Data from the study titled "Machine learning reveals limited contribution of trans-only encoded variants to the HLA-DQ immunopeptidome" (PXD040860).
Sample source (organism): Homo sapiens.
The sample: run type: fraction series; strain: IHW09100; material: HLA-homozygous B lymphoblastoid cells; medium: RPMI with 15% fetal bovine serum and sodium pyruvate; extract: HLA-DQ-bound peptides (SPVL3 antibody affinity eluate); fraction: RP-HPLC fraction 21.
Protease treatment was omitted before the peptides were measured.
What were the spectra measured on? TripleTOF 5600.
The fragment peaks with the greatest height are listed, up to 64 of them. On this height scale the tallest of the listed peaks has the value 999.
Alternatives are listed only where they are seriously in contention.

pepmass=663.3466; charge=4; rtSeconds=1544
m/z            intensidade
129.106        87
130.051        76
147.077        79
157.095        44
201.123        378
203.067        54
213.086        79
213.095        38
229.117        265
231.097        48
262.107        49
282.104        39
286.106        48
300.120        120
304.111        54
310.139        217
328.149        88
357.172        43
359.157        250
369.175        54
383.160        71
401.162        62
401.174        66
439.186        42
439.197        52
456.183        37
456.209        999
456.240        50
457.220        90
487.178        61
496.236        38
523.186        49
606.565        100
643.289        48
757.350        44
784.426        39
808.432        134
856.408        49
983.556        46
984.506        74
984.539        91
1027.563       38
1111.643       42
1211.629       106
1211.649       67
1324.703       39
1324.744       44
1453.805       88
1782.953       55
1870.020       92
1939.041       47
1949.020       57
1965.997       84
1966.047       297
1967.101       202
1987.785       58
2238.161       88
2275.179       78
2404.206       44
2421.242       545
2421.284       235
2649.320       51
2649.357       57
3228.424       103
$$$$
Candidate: VEPSDTIENVKAKIQDKEGIPPDQ, fairly confident
Formula: C114H188N30O42 | Monoisotopic mass: 2649.3497 Da | Precursor mass error: +2.8 ppm | Matched intensity: 46% | Bonds covered: 6 of 23 | Order not fixed by the main ion series: V1-E2, P3-S4, D5-I20
Peak annotations: 147.077 [y1 +Q]; 262.107 [y2 +D]; 359.157 [y3 +P]; 456.209 [y4 +P]; 2238.161 [y20]; 1211.629 [y22++ +PS]; 229.117 [b2 +VE]; 130.051 [y1-NH3]; 439.186 [y4-NH3]; 2275.179 [b21-NH3]; 201.123 [a2]; 282.104 [internal PSD-H2O]; 286.106 [internal SDT-H2O]; 300.120 [internal PSD]; 304.111 [internal SDT]; 310.139 [internal PPD]; 357.172 [internal IEN]; 401.162 [internal PSDT]; 456.240 [internal IENV]; 643.289 [internal PSDTIE]; 457.220 [y4 iso1]